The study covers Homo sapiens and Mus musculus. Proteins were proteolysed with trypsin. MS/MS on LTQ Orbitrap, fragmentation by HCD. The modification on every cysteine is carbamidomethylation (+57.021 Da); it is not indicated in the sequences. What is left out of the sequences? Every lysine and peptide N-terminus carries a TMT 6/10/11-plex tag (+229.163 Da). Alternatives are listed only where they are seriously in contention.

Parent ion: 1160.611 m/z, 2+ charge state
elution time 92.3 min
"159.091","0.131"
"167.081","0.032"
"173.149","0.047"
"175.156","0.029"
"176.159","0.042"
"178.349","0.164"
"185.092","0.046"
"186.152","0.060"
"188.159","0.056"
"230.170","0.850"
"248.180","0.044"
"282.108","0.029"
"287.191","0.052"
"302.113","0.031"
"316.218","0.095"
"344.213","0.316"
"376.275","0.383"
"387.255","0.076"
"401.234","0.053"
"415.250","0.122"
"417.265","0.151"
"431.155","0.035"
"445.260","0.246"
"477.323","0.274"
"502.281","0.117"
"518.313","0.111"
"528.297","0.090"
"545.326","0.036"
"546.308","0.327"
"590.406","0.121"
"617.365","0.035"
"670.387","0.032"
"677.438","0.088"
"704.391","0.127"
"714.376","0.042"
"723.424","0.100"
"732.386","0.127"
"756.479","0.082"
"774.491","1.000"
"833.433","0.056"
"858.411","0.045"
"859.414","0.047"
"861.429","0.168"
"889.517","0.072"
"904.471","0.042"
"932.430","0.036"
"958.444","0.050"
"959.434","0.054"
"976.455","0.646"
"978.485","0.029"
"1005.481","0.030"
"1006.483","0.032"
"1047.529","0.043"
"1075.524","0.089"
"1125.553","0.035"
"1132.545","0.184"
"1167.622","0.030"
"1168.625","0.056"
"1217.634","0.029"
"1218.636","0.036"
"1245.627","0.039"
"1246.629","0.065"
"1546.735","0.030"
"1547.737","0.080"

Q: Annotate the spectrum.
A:
376.275	y1 +K
477.323	y2 +T
590.406	y3 +L
677.438	y4 +S
774.491	y5 +P
889.517	y6 +D
344.213	b1 +N
445.260	b2 +T
546.308	b3 +T
732.386	b4 +W
861.429	b5 +E
976.455	b6 +D
1075.524	b7 +V
1132.545	b8 +G
1245.627	b9 +L
1546.735	b11 +WD
756.479	y5-18
528.297	b3-18
714.376	b4-18
958.444	b6-18
959.434	b6-17
316.218	a1
417.265	a2
518.313	a3
704.391	a4
833.433	a5
1047.529	a7
1217.634	a9
167.081	PS-18 internal
185.092	PS internal
302.113	WD internal
431.155	WED internal
159.091	imm. W
230.170	intact tag
1218.636	a9 M+1

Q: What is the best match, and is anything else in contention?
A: NTTWEDVGLWDPSLTK
Posterior probability: 99%

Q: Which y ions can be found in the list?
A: y1, y2, y3, y4, y5 and y6.

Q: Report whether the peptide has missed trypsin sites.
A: None were missed.

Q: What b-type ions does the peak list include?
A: b1, b2, b3, b4, b5, b6, b7, b8, b9 and b11.